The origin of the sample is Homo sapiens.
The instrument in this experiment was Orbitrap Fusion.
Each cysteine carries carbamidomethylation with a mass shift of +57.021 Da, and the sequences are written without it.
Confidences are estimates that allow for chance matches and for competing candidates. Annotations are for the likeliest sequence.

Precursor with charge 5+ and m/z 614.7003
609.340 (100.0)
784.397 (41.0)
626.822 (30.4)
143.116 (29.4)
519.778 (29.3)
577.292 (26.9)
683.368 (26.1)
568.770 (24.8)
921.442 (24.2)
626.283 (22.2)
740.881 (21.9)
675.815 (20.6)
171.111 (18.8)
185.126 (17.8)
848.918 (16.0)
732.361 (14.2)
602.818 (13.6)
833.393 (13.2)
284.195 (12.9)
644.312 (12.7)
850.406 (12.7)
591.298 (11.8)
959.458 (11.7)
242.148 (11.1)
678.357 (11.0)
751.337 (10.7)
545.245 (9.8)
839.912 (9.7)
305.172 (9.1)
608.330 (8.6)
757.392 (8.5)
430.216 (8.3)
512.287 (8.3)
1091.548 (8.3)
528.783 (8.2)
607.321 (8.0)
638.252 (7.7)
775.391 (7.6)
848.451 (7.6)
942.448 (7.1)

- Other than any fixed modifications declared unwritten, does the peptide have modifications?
  Yes, the peptide carries a heavy SILAC label on R21, phosphorylation on S23 and a heavy SILAC label on R28.

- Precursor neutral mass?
  The value is 3068.465 Da, the product of (m/z − 1.00728) and 5.

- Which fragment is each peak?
  185.126 [y1 +R(+10)] | 512.287 [y4 +PMV] | 609.340 [y5 +P] | 305.172 [y5(2+)] | 568.770 [y9(2+)] | 626.283 [y10(2+) +D] | 675.815 [y11(2+) +V] | 732.361 [y12(2+) +L] | 833.393 [y14(2+) +SD] | 171.111 [b2 +LG] | 284.195 [b3 +I] | 602.818 [b12(2+)] | 678.357 [y6-H3PO4] | 519.778 [y9-H3PO4(2+)] | 577.292 [y10-H3PO4(2+)] | 626.822 [y11-H3PO4(2+)] | 683.368 [y12-H3PO4(2+)] | 740.881 [y13-H3PO4(2+)] | 784.397 [y14-H3PO4(2+)] | 848.918 [y15-H3PO4(2+)] | 143.116 [a2] | 242.148 [internal GIA]

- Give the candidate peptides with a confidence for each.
  - LGIAVIHGEAQDAESDLVDGR(+10)HS(ph)PPMVR(+10), near certain

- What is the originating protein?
  Phosphoribosyl pyrophosphate synthase-associated protein 2 (PRPSAP2, O60256), residues 205 to 232.

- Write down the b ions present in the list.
  b2, b3 and b12.

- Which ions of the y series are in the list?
  y1, y4, y5, y9, y10, y11, y12 and y14.